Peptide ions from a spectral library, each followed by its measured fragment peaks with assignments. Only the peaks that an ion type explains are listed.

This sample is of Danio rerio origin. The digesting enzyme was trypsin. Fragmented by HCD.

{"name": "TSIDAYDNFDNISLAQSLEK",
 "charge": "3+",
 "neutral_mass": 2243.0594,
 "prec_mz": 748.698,
 "mz_values": [161.092, 173.129, 189.088, 201.124, 230.078, 258.145, 276.156, 284.162, 377.146, 389.241, 417.200, 470.227, 476.272, 587.302, 604.331, 675.369, 788.455, 875.486, 988.573, 1102.617, 1217.641],
 "intensity_values": [12, 21, 19, 18, 10, 8, 9, 10, 10, 7, 8, 9, 18, 8, 17, 53, 33, 100, 9, 8, 8],
 "label": ["a2", "internal SI-CO", "b2", "internal SI", "internal DN", "y2-H2O", "y2", "b3-H2O", "internal DNF", "y3", "b4", "b5-H2O", "y4", "y5-NH3", "y5", "y6", "y7", "y8", "y9", "y10", "y11"]}
How sure: 99%

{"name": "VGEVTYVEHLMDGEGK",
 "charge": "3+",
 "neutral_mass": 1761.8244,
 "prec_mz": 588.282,
 "mz_values": [157.098, 159.077, 173.129, 183.113, 186.124, 187.072, 201.124, 204.135, 229.119, 237.124, 258.145, 265.119, 286.140, 346.177, 364.187, 387.188, 390.199, 443.709, 505.226, 508.230, 557.764, 636.267, 639.296, 689.820, 739.353, 749.351, 832.386, 886.410, 997.442, 1015.453, 1114.522, 1277.585, 1378.633],
 "intensity_values": [89, 21, 14, 27, 14, 69, 54, 84, 17, 58, 17, 44, 100, 16, 18, 24, 53, 30, 32, 16, 29, 60, 50, 71, 26, 65, 29, 83, 24, 91, 73, 41, 37],
 "label": ["b2", "internal GE-CO", "internal VT-CO", "internal VT-H2O", "y2-H2O", "internal GE", "internal VT", "y2", "internal EV", "internal TY-CO", "a3", "internal TY", "b3", "internal VTY-H2O", "internal VTY", "internal GEVT", "y4", "y8^2", "y5", "y9^2", "y10^2", "y6", "y11^2", "y12^2", "y13^2", "y7", "y15^2", "y8", "y9-H2O", "y9", "y10", "y11", "y12"]}
How sure: 99%

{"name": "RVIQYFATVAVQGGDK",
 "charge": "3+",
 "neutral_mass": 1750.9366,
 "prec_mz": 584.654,
 "mz_values": [173.092, 173.129, 201.124, 228.135, 249.164, 369.262, 376.184, 486.232, 487.215, 497.320, 504.242, 603.311, 632.389, 660.384, 674.348, 773.417, 779.457, 807.453, 850.494, 874.464, 878.490, 927.491, 945.502, 961.528, 979.536],
 "intensity_values": [9, 21, 8, 10, 13, 11, 39, 10, 22, 60, 26, 42, 30, 100, 97, 33, 18, 39, 15, 25, 30, 9, 23, 39, 20],
 "label": ["internal AT", "internal TV-CO", "internal TV", "internal VQ", "b4^2", "b3", "y4", "y5-H2O", "y5-NH3", "b4", "y5", "y6", "a5", "b5", "y7", "y8", "a6", "b6", "a7", "y9", "b7", "y10-H2O", "y10", "b8-H2O", "b8"]}
How sure: 99%